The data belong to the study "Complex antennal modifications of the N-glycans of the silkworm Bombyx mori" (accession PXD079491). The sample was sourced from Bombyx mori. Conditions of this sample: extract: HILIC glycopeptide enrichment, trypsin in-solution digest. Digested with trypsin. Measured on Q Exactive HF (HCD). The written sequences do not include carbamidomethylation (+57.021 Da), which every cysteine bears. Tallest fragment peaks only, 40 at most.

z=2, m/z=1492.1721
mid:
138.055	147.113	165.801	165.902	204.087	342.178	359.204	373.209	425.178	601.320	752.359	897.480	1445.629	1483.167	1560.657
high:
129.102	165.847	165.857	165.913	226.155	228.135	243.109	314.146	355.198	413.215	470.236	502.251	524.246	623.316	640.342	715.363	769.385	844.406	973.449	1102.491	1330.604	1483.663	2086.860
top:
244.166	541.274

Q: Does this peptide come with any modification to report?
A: None.

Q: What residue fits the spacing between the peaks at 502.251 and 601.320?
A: Delta = 99.069; match: valine (V) (residue mass 99.068).

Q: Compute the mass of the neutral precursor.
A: 2982.330 Da, which is the difference m/z − 1.00728 multiplied by 2.

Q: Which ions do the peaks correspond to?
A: 147.113 = y1 +K | 244.166 = y2 +P | 373.209 = y3 +E | 502.251 = y4 +E | 601.320 = y5 +V | 715.363 = y6 +N | 844.406 = y7 +E | 973.449 = y8 +E | 1102.491 = y9 +E | 1330.604 = y11 +EV | 1445.629 = y12 +D | 1560.657 = y13 +D | 2086.860 = y18 | 228.135 = b2 +VQ | 342.178 = b3 +N | 470.236 = b4 +Q | 541.274 = b5 +A | 640.342 = b6 +V | 769.385 = b7 +E | 897.480 = b8 +K | 129.102 = y1-H2O | 226.155 = y2-H2O | 355.198 = y3-H2O | 524.246 = b5-NH3 | 623.316 = b6-NH3 | 752.359 = b7-NH3 | 1483.167 = parent-H2O++ | 1483.663 = parent-NH3++ | 243.109 = int. QN | 314.146 = int. NQA | 413.215 = int. NQAV

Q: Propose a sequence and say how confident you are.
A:
  VQNQAVEKPAENDDDEVEEENVEEPK	0.99

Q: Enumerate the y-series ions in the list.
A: y1, y2, y3, y4, y5, y6, y7, y8, y9, y11, y12, y13 and y18.

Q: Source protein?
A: DNA-(apurinic or apyrimidinic site) endonuclease (101739740, A0A8R1WKP2), residues 206 to 231.

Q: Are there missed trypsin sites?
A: None present.